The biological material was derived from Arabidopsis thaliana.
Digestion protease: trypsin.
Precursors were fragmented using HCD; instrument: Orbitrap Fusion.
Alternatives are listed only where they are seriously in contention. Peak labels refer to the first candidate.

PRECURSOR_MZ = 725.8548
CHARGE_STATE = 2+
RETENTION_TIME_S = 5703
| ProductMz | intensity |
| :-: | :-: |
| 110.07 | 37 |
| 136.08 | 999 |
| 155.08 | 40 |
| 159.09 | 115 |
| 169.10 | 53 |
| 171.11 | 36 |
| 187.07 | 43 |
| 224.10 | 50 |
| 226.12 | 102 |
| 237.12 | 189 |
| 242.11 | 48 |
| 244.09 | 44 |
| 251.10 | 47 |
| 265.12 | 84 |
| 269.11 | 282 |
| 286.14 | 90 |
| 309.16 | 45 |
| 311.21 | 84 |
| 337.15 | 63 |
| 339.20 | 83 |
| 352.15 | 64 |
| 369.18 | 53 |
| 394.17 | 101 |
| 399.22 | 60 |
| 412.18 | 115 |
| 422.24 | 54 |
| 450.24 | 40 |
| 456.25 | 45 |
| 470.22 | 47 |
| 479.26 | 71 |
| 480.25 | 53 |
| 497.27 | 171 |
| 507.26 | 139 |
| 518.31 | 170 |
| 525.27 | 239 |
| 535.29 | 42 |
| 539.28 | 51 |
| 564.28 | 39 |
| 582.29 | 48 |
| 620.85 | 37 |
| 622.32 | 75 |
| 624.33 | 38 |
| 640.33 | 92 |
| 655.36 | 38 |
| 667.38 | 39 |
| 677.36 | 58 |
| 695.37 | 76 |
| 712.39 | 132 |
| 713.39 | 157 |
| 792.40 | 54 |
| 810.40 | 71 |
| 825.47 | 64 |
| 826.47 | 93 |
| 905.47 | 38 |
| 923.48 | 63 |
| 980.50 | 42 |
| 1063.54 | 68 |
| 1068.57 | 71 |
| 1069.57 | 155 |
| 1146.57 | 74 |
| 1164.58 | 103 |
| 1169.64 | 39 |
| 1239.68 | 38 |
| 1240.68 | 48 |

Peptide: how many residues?
The peptide is 15 residues long.

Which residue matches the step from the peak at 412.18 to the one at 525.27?
The observed gap, 113.09, agrees with the residue mass of leucine or isoleucine (L/I), 113.08.

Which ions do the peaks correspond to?
y2 269.11 | b2 187.07 | b3 244.09 | b5 412.18 | b6 525.27 | b7 582.29 | b8 695.37 | b9 810.40 | b10 923.48 | b11 980.50 | y2-18 251.10 | y3-18 352.15 | b5-18 394.17 | b6-18 507.26 | b7-18 564.28 | b8-18 677.36 | b10-18 905.47 | b12-18 1063.54 | b13-18 1164.58 | a6 497.27 | a8 667.38 | internal-GP 155.08 | internal-PA 169.10 | internal-IG 171.11 | internal-GPA 226.12 | internal-TY-28 237.12 | internal-TY 265.12 | internal-GID 286.14 | internal-GPAI 339.20 | internal-IGID 399.22 | imm Y 136.08

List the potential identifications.
#1 GEGPAIGIDLGTTYS, 99%

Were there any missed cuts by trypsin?
No, none.

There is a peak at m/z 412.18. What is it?
You are looking at b5 at m/z 412.18, which corresponds to the first 5 residues (GEGPA), charge 1+.

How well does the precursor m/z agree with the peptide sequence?
A theoretical m/z of 725.8566 puts the error at -2.5 ppm.